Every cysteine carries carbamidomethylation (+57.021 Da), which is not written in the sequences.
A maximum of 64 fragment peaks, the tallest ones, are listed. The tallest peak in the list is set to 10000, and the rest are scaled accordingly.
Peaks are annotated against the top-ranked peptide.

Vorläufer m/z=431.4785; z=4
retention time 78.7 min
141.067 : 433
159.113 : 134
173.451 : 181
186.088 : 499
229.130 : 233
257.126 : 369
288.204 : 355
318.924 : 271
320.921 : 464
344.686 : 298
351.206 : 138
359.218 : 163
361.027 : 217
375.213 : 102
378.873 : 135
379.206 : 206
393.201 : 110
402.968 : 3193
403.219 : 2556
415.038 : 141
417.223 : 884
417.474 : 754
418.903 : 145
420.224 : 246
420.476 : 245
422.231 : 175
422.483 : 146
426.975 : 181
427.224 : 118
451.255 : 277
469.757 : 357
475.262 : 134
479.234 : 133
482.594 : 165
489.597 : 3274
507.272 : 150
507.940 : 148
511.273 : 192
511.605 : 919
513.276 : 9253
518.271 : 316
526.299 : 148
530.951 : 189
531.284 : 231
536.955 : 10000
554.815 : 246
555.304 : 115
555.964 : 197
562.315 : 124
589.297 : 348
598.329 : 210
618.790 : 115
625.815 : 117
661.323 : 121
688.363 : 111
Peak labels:
y2 +LR	288.204
y5 +GDE	589.297
y6 +V	688.363
y6++	344.686
y8++ +IH	469.757
y9++ +L	526.299
y9+++	351.206
y10++ +G	554.815
y11++ +S	598.329
y12+++ +R	451.255
y13+++ +D	489.597
y14+++ +A	513.276
y15+++ +A	536.955
y15++++	402.968
y16+++ +G	555.964
y16++++	417.223
b3 +GGA	186.088
b4 +A	257.126
b9++	393.201
b11++ +IH	518.271
b12+++ +V	378.873
b15+++ +GDE	479.234
a4	229.130
prec-H2O++++	426.975
prec-NH3++++	427.224
y15++++ isotope	403.219
y16++++ isotope	417.474
Rank 1: GGAADRSGLIHVGDELR, probability 99%
Modifications: none; Formula: C71H119N25O25; Calculated mass: 1721.8809 Da; Mass error: +2.3 ppm; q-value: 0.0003; From protein: MAGUK p55 subfamily member 7 (Mpp7, Q8BVD5)

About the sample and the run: Source species: Mus musculus. Sample details: run type: fraction series; strain: C57BL/6; material: cerebellum; extract: synaptosome fraction; treatment: DSSO cross-linking; fraction: SCX fraction 19. Digestion protease: trypsin. Measured on LTQ Orbitrap Elite (CID).